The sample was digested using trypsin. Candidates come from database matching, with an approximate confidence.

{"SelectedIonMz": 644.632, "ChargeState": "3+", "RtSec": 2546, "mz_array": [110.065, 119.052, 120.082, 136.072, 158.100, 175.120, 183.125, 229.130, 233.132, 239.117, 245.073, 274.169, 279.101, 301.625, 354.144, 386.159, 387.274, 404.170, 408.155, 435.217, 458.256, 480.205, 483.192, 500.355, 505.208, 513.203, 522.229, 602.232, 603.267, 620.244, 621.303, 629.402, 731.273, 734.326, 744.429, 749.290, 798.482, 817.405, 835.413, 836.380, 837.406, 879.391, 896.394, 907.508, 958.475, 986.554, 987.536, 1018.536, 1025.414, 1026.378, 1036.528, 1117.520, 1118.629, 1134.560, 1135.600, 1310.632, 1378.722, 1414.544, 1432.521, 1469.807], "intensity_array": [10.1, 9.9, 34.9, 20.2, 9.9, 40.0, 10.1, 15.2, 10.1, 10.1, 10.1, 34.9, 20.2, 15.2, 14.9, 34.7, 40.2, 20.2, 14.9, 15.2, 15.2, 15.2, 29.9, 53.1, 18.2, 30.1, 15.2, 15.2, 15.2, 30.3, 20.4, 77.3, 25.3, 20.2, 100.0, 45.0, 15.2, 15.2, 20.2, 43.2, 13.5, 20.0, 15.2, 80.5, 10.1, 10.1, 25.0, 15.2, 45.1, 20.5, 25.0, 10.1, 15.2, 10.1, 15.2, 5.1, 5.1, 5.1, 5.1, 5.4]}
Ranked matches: {"EHHTDEFEYDELIVR": "almost certain"}
Modified residues: none | Chemical formula: C85H122N22O30 | Calculated mass: 1930.8697 Da | Intensity explained: 56% | Bonds covered: 10 of 14 | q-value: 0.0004 | Measured neutral mass: 1930.874 Da | Order not fixed by the main ion series: E1-H3, T4-D5, I13-V14
Marked peaks:
175.120  y1
387.274  y3
500.355  y4
629.402  y5
744.429  y6
1036.528  y8
404.170  b3
620.244  b5
749.290  b6
1025.414  b8
513.203  b8(2+)
1432.521  b11
879.391  b14(2+)
1018.536  y8-H2O
386.159  b3-H2O
602.232  b5-H2O
301.625  b5-H2O(2+)
731.273  b6-H2O
1414.544  b11-H2O
239.117  a2
245.073  int(DE)
279.101  int(YD)
354.144  int(HTD)
483.192  int(HTDE)
120.082  imm(F)